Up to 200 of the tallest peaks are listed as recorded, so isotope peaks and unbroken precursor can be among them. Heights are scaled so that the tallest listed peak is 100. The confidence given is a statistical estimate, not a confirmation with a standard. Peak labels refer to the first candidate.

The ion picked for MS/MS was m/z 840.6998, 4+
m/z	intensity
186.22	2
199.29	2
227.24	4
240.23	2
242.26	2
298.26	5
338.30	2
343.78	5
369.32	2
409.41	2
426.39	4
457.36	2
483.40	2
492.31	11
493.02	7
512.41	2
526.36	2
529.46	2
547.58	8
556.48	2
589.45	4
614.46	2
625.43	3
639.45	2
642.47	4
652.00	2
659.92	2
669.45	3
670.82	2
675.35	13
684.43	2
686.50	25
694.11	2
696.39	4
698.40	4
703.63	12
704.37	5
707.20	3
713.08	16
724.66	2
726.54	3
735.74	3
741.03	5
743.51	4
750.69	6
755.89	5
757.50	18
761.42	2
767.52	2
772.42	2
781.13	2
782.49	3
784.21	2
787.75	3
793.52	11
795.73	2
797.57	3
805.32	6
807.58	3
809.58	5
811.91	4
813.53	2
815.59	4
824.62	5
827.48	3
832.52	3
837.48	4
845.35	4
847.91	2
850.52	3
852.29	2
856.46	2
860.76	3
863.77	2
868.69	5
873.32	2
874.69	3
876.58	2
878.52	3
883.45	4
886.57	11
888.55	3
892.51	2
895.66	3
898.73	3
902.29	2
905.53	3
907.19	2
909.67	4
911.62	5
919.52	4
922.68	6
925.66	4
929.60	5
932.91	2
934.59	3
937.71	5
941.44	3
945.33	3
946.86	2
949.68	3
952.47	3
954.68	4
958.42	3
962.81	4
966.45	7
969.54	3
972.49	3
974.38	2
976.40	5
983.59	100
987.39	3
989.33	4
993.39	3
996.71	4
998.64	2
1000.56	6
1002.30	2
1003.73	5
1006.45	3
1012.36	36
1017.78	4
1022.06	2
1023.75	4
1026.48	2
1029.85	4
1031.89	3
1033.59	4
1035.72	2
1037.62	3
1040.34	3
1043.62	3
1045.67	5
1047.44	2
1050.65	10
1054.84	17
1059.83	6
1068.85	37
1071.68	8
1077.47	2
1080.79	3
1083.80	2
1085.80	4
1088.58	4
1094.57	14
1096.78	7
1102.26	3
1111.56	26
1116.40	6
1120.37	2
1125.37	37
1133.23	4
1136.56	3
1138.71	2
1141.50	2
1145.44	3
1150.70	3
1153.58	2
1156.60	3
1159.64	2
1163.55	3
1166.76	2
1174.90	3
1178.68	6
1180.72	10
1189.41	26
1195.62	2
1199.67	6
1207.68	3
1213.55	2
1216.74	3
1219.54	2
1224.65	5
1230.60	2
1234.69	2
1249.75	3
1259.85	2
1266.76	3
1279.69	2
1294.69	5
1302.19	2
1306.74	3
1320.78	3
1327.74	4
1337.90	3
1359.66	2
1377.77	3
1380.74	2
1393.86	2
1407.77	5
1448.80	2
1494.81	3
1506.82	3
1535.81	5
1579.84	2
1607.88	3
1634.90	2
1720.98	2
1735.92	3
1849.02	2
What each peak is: 369.32: y3 | 426.39: y4 | 589.45: y5 | 686.50: y6 | 757.50: y7 | 886.57: y8 | 983.59: y9 | 492.31: y9++ | 1111.56: y10 | 1224.65: y11 | 186.22: b2 | 642.47: b6 | 743.51: b7 | 929.60: b9 | 1000.56: b10 | 1071.68: b11 | 1199.67: b12 | 1327.74: b13 | 1012.36: b20++ | 675.35: b20+++ | 1068.85: b21++ | 1125.37: b22++ | 1189.41: b23++ | 793.52: b23+++ | 1094.57: y10-NH3 | 547.58: y10-H2O++ | 1320.78: y12-NH3 | 625.43: b6-NH3 | 911.62: b9-H2O | 713.08: b14++ or b21+++
Top hit: GKSQQLTVSAAQKPRPSSGNLLQPEAPYGPPR, 99%
Mods: none; Molecular formula: C146H239N45O46; Precursor mass error: -1.3 ppm; Matched intensity: 45%; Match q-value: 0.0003; Protein match: Ras/Rap GTPase-activating protein SynGAP isoform X1 (SYNGAP1, A0ABM5FCV5); Position in protein: 997-1028; Species: Pogona vitticeps; Measured neutral mass: 3358.770 Da; Residues the ladder does not order: G1-K2, S3-L6, V8-S9, P14-N20, P30-R32

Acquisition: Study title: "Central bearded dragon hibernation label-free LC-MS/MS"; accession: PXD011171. The sample was prepared from Pogona vitticeps. The digest was prepared with trypsin. Tandem mass spectra were obtained on Orbitrap Fusion Lumos. Low-resolution MS/MS; allow 0.5 m/z on fragment masses.